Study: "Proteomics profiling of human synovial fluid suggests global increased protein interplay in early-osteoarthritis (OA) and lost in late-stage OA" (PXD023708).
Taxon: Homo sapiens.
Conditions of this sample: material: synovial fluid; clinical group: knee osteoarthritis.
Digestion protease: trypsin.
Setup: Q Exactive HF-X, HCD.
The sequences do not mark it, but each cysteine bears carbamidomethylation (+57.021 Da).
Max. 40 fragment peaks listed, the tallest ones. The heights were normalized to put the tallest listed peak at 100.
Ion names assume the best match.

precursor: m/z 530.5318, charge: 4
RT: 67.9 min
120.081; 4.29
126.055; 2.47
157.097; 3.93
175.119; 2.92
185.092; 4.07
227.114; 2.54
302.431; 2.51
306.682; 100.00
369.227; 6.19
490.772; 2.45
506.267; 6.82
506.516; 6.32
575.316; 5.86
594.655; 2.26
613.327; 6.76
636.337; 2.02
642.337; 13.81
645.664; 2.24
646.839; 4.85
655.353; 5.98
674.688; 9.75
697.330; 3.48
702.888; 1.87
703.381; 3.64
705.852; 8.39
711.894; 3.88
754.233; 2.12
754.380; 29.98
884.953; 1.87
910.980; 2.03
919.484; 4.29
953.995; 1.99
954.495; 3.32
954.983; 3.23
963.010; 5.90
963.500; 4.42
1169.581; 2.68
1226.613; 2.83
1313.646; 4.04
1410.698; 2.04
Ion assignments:
175.119  y(1) +R
369.227  y(3) +PP
306.682  y(5)(2+) +SR
490.772  y(8)(2+) +RPD
655.353  y(11)(2+) +SIE
711.894  y(12)(2+) +L
575.316  y(15)(3+) +PGF
919.484  y(17)(2+) +GG
613.327  y(17)(3+)
963.010  y(18)(2+) +S
642.337  y(18)(3+)
674.688  y(19)(3+) +P
506.267  y(19)(4+)
697.330  b(8)
754.380  b(15)(2+)
646.839  y(11)-17(2+)
702.888  y(12)-18(2+)
703.381  y(12)-17(2+)
910.980  y(17)-17(2+)
953.995  y(18)-18(2+)
954.495  y(18)-17(2+)
157.097  internal PS-28
185.092  internal PS
120.081  Imm-F
506.516  y(19)(4+) 13C
Likeliest peptide: PPSGGPGFLSIERPDSRPPR
Est. probability: 99%
Chemical formula: C93H147N29O28
Calculated mass: 2118.0970 Da
Error: +0.5 ppm
Bonds covered: 10 of 19
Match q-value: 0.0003
Precursor neutral mass: 2118.098 Da
Stretches of unproven order: P6-F8, S10-E12, R13-D15, S16-R17